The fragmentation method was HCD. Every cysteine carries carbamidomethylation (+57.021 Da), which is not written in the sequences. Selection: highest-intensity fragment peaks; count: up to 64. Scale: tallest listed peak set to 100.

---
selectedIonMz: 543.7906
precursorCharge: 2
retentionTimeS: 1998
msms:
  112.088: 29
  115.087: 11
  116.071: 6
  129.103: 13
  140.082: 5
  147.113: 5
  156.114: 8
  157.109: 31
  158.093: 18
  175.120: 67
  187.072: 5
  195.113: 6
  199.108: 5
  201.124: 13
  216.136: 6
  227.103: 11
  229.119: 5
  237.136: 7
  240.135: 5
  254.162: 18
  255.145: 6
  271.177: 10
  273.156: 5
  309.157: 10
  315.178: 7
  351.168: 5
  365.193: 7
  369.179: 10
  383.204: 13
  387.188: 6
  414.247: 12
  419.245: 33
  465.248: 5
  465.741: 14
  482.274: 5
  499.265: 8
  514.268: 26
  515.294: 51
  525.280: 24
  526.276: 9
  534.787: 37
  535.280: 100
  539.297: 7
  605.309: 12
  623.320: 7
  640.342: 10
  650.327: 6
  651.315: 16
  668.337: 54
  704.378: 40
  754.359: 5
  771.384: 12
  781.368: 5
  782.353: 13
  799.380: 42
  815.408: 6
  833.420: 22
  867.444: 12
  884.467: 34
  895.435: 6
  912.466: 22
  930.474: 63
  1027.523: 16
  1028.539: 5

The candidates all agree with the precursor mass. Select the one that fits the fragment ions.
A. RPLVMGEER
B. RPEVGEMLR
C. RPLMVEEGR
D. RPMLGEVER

Option B, RPEVGEMLR.

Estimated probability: 99%
Assignments: 175.120 y1; 419.245 y3; 605.309 y5; 704.378 y6; 833.420 y7; 930.474 y8; 465.741 y8²⁺; 254.162 b2; 383.204 b3; 482.274 b4; 539.297 b5; 668.337 b6; 799.380 b7; 912.466 b8; 157.109 y1-H2O; 158.093 y1-NH3; 271.177 y2-NH3; 815.408 y7-H2O; 237.136 b2-NH3; 365.193 b3-H2O; 465.248 b4-NH3; 650.327 b6-H2O; 651.315 b6-NH3; 781.368 b7-H2O; 782.353 b7-NH3; 895.435 b8-NH3; 640.342 a6; 771.384 a7; 884.467 a8; 534.787 parent-H2O²⁺; 535.280 parent-NH3²⁺; 187.072 int. GE; 199.108 int. PE-CO; 201.124 int. EV-CO; 227.103 int. PE; 229.119 int. EV; 112.088 imm R-NH3